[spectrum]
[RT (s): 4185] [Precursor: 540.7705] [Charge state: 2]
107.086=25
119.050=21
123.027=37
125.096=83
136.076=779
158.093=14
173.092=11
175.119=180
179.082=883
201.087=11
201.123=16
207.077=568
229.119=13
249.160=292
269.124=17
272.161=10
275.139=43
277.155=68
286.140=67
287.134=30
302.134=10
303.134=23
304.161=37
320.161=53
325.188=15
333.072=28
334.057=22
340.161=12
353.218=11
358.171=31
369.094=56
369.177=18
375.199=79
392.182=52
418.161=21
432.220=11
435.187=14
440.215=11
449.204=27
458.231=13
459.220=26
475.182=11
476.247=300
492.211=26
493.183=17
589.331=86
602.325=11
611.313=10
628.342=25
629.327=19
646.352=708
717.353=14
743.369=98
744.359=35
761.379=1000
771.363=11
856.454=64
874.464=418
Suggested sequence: (carb)-YLDGLTAER
Estimated confidence: probable, 85%
Not ruled out: other (unlikely, 15%)
Modifications: carbamylation on the N-terminus | Monoisotopic mass: 1079.5247 Da | Error: +1.6 ppm | Share of listed intensity explained: 85% | Bonds covered: 8 of 8 | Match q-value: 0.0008 | Protein: Keratin, type II cytoskeletal 2 epidermal (KRT2, P35908) | Protein's organism: Homo sapiens
Identified fragments: y7+ 761.379, a1+ 179.082, imm. Y 136.076, y6+ 646.352, b1+ 207.077, y8+ 874.464, y4+ 476.247, y1+ 175.119, y7-H2O+ 743.369, y5+ 589.331, y3+ 375.199, internal LDG 286.140, y8-H2O+ 856.454, b2+ 320.161, y2+ 304.161, y7-NH3+ 744.359, y3-NH3+ 358.171, y2-NH3+ 287.134, b4+ 492.211, y4-NH3+ 459.220, y6-H2O+ 628.342, y6-NH3+ 629.327, internal LD-CO 201.123, y1-NH3+ 158.093, b3+ 435.187, internal LD 229.119, internal TA 173.092, internal AE 201.087, internal GLT 272.161, internal TAE 302.134

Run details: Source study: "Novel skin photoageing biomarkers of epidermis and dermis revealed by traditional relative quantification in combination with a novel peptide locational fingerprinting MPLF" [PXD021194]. Sample species: Homo sapiens. Sample details: material: skin epidermis. Proteolytic enzyme: trypsin. Fragmentation was carried out by HCD, with Q Exactive as the instrument.